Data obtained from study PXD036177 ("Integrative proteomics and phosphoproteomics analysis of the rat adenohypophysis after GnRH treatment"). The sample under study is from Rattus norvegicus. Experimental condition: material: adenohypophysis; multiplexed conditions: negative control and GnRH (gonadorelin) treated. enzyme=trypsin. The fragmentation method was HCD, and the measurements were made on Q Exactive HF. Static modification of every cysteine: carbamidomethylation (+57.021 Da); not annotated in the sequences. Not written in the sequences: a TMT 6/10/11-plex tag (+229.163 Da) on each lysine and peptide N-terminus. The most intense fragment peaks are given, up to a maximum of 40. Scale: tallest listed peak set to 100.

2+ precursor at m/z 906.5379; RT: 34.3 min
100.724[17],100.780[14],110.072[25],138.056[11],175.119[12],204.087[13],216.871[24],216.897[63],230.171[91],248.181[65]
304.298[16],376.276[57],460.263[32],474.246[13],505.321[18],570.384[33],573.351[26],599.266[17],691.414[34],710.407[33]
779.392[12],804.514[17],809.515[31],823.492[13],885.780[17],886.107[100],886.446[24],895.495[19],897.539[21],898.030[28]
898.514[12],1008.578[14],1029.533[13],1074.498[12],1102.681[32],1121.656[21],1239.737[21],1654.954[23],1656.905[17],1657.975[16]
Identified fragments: imm. H (110.072); intact tag (230.171); y1 (376.276); b2 (460.263); y2 (505.321); b3 (573.351); y4 (691.414); b4 (710.407); y5 (804.514); b6 (895.495); precursor-H2O²⁺ (897.539); precursor-NH3²⁺ (898.030); b7 (1008.578); y8 (1102.681); b8 (1121.656); y9 (1239.737)
Proposed peptide: TELHGQLISVEK (confidence 99%)
Modifications: only the fixed ones; Elemental formula: C75[13C]8H140N18[15N]2O24; Monoisotopic mass: 1811.0558 Da; Error: +3.0 ppm; Observed mass: 1811.061 Da; Order taken from the database: T1-E2, G5-Q6, S9-V10